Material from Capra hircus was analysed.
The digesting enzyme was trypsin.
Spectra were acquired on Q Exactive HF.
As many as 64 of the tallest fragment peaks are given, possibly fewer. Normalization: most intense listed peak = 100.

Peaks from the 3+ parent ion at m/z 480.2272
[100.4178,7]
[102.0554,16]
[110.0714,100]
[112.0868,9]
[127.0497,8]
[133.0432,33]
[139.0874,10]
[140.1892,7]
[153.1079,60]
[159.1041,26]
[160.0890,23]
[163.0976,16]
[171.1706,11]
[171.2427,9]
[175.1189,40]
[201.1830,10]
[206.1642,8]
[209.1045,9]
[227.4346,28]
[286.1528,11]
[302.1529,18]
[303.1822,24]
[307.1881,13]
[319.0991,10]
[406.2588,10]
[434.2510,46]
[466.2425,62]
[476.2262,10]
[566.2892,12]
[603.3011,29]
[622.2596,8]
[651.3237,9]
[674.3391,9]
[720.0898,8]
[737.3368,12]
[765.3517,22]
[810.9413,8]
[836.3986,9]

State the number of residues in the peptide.
9 residues.

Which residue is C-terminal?
It is arginine (R).

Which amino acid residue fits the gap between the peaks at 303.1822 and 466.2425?
It works out to 163.0603, which fits tyrosine (Y) (residue mass 163.0633).

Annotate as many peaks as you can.
y1 +R at 175.1189, y2 +Q at 303.1822, y3 +Y at 466.2425, y4 +H at 603.3011, y4(2+) at 302.1529, y5 +A at 674.3391, b1 +[iTRAQ8plex]-E at 434.2510, b4 +C[Carbamidomethyl]GN at 765.3517, b5 +A at 836.3986, y2-NH3 at 286.1528, a1 at 406.2588, a2 at 566.2892, internal AH at 209.1045, imm(E) at 102.0554, imm(H) at 110.0714, imm(R-NH3) at 112.0868, imm(C(cam)) at 133.0432

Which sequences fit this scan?
  [iTRAQ8plex]-EC[Carbamidomethyl]GNAHYQR: 99%

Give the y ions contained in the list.
y1, y2, y3, y4 and y5.

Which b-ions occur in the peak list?
b1, b4 and b5.

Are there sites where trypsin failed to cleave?
There are none.